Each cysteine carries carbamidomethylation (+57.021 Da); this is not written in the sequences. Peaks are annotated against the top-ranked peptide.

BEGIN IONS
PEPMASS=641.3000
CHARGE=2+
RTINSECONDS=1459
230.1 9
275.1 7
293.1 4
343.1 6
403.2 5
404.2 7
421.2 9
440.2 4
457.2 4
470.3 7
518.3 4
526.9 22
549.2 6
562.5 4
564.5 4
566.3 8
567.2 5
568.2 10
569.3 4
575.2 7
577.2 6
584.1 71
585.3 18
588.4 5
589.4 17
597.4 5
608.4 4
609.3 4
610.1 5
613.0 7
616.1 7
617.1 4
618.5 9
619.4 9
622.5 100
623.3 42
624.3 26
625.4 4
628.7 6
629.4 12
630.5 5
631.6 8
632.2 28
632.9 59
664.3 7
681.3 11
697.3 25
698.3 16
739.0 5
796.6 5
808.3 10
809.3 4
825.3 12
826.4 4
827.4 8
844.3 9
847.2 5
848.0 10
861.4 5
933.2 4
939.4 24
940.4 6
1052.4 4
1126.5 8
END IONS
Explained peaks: 584.1 is y9++ or y4; 632.2 is precursor-H2O++; 697.3 is y5; 939.4 is y7; 526.9 is y8++; 585.3 is b5; 698.3 is b6; 825.3 is y6; 681.3 is b6-NH3; 808.3 is y6-NH3; 568.2 is b5-NH3; 844.3 is b7-NH3; 230.1 is b2; 421.2 is y3; 1126.5 is b9; 566.3 is y4-H2O; 275.1 is y2-H2O; 470.3 is y7++; 940.4 is y7 iso1; 343.1 is b3; 861.4 is b7; 403.2 is y3-H2O; 293.1 is y2; 457.2 is b4; 440.2 is b4-NH3; 809.3 is y6-NH3 iso1; 826.4 is y6 iso1; 569.3 is b5-NH3 iso1; 1052.4 is y8
Leading candidate: DNLNQLYQHH, secure, 99%
PTMs: none | Precursor mass error: -3.4 ppm | Cleavages seen: 8 of 9 | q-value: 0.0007 | Stretches of unproven order: D1-N2

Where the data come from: Experimental condition: run type: standard; material: synthetic tryptic peptide pool. Instrument and fragmentation method: Orbitrap Fusion ETD, CID. Fragments were measured at unit resolution, so match them within 0.5 m/z. Source: synthetic peptides.